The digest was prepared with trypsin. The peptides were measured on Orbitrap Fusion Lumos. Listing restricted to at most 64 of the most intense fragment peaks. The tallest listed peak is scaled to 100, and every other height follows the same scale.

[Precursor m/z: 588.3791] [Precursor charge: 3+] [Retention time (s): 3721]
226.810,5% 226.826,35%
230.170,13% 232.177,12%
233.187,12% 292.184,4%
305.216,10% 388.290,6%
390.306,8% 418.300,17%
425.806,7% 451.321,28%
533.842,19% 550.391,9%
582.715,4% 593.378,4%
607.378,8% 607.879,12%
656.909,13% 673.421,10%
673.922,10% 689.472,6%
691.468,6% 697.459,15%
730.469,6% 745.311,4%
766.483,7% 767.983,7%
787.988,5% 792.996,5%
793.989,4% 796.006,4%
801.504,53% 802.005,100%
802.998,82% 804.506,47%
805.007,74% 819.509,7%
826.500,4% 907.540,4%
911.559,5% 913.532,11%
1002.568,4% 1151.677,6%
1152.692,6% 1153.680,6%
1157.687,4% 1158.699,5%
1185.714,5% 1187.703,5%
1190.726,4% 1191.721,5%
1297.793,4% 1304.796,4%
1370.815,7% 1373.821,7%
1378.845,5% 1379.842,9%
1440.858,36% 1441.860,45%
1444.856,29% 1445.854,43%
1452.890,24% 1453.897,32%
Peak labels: {"y1": 451.321, "y2": 550.391, "y3": 697.459, "y4": 826.500, "y5": 913.532, "y6 2+": 673.421, "b1": 418.300, "b2 2+": 425.806, "b4 2+": 533.842, "b5 2+": 607.378, "b6 2+": 656.909, "a1": 390.306, "whole tag": 305.216, "b5 2+ isotope": 607.879, "y6 2+ isotope": 673.922}
Best candidate: (tmtpro)-LK(tmtpro)SEFVK(tmtpro)
Probability: 0.99
PTMs: a TMTpro tag on the N-terminus, a TMTpro tag on K2 and a TMTpro tag on K7 | Elemental formula: C64[13C]21H142N12[15N]6O20 | Calculated monoisotopic mass: 1762.1174 Da | Intensity explained: 18% | Cleavages seen: 6 of 6 | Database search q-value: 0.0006 | Source protein: Alkylphosphonate utilization operon protein (phnA, Q6MJW4) | Protein positions: 110-116 | Taxon: Bdellovibrio bacteriovorus | Precursor neutral mass: 1762.115 Da